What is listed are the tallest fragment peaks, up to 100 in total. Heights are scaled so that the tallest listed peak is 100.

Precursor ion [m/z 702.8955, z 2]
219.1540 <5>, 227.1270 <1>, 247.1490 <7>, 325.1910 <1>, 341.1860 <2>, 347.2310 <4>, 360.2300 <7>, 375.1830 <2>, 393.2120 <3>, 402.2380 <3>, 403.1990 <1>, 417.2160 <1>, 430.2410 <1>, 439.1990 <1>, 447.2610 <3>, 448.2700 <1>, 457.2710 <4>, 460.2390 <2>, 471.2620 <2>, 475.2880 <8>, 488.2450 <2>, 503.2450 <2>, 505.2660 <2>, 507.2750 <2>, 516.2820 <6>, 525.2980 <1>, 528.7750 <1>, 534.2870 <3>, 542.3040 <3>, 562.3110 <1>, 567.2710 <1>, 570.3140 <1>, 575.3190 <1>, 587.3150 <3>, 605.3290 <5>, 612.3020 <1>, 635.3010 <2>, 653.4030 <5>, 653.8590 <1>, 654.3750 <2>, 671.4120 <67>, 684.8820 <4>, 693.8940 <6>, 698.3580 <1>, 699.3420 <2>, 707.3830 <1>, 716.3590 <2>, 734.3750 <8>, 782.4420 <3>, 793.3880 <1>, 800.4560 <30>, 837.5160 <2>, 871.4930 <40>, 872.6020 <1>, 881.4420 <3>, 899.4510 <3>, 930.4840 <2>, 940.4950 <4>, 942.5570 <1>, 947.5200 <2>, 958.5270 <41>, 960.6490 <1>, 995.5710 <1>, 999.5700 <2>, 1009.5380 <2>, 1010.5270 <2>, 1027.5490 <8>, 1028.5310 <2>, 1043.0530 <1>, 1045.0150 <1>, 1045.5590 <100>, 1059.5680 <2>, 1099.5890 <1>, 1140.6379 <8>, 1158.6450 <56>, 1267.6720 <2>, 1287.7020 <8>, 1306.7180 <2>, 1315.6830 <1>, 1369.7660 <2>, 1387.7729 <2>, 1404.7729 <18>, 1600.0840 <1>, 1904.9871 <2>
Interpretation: VFLSSAEPVQSLK, confident
Calculated mass: 1403.7660 Da
Explained intensity: 81%
Cleavages seen: 8 of 12
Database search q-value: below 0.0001
Explained peaks: {"347.2310": "y3 +SLK", "475.2880": "y4 +Q", "671.4120": "y6 +PV", "800.4560": "y7 +E", "871.4930": "y8 +A", "958.5270": "y9 +S", "1045.5590": "y10 +S", "1158.6450": "y11 +L", "247.1490": "b2 +VF", "360.2300": "b3 +L", "447.2610": "b4 +S", "605.3290": "b6 +SA", "734.3750": "b7 +E", "653.4030": "y6-H2O", "782.4420": "y7-H2O", "1027.5490": "y10-H2O", "1028.5310": "y10-NH3", "1140.6379": "y11-H2O", "1287.7020": "y12-H2O", "516.2820": "b5-H2O", "587.3150": "b6-H2O", "716.3590": "b7-H2O", "219.1540": "a2", "693.8940": "p-H2O 2+", "1404.7729": "p", "325.1910": "internal PVQ"}

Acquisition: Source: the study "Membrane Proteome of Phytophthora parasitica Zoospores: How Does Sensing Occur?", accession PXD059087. Species: Phytophthora nicotianae. The sample: material: zoospore flagella membrane fraction; time: zoospore stage; medium: V8 liquid medium, then 2% water agar for 7 days, zoospores released in water; extract: membrane-enriched (Mem-PER), SDS-PAGE gel band in-gel tryptic digest. The protein sample was treated with trypsin for digestion. MS instrument: timsTOF Pro.